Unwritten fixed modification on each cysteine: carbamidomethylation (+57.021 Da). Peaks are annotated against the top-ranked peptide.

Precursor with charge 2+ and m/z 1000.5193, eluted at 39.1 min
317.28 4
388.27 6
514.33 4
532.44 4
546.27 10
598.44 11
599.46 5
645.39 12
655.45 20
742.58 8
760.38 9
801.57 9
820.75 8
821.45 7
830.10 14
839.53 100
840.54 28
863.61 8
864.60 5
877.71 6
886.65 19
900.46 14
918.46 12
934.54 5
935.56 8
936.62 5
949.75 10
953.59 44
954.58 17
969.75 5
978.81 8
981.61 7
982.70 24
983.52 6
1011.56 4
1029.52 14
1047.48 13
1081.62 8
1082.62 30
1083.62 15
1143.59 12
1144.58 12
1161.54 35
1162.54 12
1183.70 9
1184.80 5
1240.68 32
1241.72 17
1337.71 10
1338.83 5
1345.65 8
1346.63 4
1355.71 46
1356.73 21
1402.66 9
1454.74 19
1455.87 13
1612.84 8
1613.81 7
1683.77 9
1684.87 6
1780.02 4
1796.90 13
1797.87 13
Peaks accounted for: no ion series assigned
Peptide call: unknown

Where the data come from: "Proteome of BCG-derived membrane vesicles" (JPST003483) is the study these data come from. Source organism: Mycobacterium tuberculosis variant bovis BCG. Sample conditions: strain: BCG; material: membrane vesicles; extract: SDS-PAGE in-gel tryptic digest. The sample was digested using trypsin. The instrument used was LTQ Orbitrap Velos Pro. Fragment masses are of low resolution, good to about 0.5 m/z.